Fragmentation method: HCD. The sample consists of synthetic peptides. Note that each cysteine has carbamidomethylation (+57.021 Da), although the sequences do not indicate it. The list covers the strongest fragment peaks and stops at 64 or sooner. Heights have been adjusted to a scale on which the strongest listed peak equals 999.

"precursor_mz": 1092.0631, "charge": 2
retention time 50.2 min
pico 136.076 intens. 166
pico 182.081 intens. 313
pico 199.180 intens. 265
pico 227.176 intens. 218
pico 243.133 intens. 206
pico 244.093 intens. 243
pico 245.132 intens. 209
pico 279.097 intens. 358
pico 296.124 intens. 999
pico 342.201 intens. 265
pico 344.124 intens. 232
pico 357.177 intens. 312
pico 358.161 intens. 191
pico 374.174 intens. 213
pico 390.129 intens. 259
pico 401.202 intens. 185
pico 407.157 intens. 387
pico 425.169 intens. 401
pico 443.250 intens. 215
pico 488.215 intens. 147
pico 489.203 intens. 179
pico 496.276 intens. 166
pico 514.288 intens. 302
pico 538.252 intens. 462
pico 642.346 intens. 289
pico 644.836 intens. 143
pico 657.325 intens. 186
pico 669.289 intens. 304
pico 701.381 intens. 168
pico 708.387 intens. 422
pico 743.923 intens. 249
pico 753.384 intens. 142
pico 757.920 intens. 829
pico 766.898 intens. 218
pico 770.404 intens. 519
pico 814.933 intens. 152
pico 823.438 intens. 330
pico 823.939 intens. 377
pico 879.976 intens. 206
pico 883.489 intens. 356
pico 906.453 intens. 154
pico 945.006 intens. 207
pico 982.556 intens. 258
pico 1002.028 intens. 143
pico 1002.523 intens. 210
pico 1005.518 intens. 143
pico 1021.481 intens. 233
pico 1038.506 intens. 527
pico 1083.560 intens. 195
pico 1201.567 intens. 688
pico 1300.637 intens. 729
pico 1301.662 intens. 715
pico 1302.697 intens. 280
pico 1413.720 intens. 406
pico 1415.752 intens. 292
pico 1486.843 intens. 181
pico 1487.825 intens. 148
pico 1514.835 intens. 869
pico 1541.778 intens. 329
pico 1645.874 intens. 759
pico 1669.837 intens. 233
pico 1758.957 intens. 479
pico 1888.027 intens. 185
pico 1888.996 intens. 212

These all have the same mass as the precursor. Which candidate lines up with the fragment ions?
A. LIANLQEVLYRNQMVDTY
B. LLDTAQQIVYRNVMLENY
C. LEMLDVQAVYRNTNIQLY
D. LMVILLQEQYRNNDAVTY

LLDTAQQIVYRNVMLENY, choice B.

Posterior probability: 99%
Matched peaks: 136.076 [Y immonium]; 182.081 [y1]; 199.180 [a2]; 227.176 [b2]; 243.133 [internal LE]; 244.093 [internal EN]; 245.132 [internal ML]; 279.097 [y2-NH3]; 296.124 [y2]; 342.201 [b3]; 357.177 [internal LEN]; 374.174 [internal MLE]; 401.202 [internal LDTA]; 407.157 [y3-H2O]; 425.169 [y3]; 443.250 [b4]; 488.215 [internal MLEN]; 496.276 [b5-H2O]; 514.288 [b5]; 538.252 [y4]; 642.346 [b6]; 669.289 [y5]; 708.387 [b12++]; 753.384 [b7-NH3]; 757.920 [b13++]; 770.404 [b7]; 814.933 [b14-NH3++]; 823.438 [b14++]; 823.939 [b14++ isotope]; 879.976 [b15++]; 883.489 [b8]; 982.556 [b9]; 1021.481 [y8-NH3]; 1038.506 [y8]; 1201.567 [y9]; 1300.637 [y10]; 1413.720 [y11]; 1415.752 [b12]; 1486.843 [a13]; 1514.835 [b13]; 1541.778 [y12]; 1645.874 [b14]; 1669.837 [y13]; 1758.957 [b15]